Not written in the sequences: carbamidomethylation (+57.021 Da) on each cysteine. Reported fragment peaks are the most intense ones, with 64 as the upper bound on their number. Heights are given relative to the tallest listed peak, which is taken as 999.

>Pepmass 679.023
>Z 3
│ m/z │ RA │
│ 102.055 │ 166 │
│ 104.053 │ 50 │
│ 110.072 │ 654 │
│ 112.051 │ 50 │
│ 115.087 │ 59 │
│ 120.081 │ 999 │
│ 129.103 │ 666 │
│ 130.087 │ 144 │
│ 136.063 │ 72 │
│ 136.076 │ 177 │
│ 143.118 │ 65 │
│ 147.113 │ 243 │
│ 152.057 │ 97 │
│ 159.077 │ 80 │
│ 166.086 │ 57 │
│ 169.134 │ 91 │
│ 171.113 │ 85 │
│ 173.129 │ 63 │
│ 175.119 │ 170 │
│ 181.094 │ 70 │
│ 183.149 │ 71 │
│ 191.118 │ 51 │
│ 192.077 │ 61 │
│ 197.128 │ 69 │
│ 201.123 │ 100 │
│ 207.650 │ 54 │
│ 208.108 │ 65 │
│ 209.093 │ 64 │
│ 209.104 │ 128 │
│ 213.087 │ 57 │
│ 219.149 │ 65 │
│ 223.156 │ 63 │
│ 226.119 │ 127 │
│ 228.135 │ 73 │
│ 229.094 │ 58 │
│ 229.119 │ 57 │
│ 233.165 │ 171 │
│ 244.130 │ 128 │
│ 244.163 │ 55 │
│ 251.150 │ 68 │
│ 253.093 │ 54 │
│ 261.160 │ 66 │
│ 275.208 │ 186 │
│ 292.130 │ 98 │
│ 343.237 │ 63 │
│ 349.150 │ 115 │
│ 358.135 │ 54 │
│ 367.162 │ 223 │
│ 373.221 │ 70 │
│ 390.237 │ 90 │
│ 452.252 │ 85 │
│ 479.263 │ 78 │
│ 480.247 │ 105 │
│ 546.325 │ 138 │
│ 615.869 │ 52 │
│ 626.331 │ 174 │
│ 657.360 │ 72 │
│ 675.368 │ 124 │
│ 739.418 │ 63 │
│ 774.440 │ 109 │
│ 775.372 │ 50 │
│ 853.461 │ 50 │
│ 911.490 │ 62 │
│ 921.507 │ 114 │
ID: QPTGLFINNEFVEGVDKK [90%]
Mods: none
Explained intensity: 63%
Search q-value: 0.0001
Protein match: Aldehyde dehydrogenase (NCU03415, Q1K5E9)
Neutral mass: 2034.047 Da
Order not shown by the fragments: Q1-P2, T3-E10, G14-V15
Fragment matches: 102.06 [immonium E], 120.08 [immonium F], 129.10 [y1-H2O], 130.09 [y1-NH3], 143.12 [GL-CO internal], 147.11 [y1], 159.08 [TG internal], 171.11 [GL internal], 201.12 [VE-CO internal], 208.11 [b2-H2O], 209.09 [b2-NH3], 226.12 [b2], 228.14 [IN internal], 229.09 [NN internal], 229.12 [VE internal], 233.17 [LF-CO internal], 244.13 [DK internal], 261.16 [LF internal], 275.21 [y2], 358.14 [NNE internal], 367.16 [b4-NH3], 390.24 [y3], 452.25 [y8-H2O^2+], 479.26 [b5-H2O], 480.25 [b5-NH3], 546.33 [y5], 626.33 [b6-H2O], 657.36 [y6-H2O], 675.37 [y6], 739.42 [b7-H2O], 774.44 [y7], 853.46 [b8-H2O], 921.51 [y8]

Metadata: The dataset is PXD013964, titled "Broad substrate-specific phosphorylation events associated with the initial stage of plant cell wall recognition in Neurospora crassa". Origin (species): Neurospora crassa. Digest: trypsin. Mass spectrometer used: Q Exactive.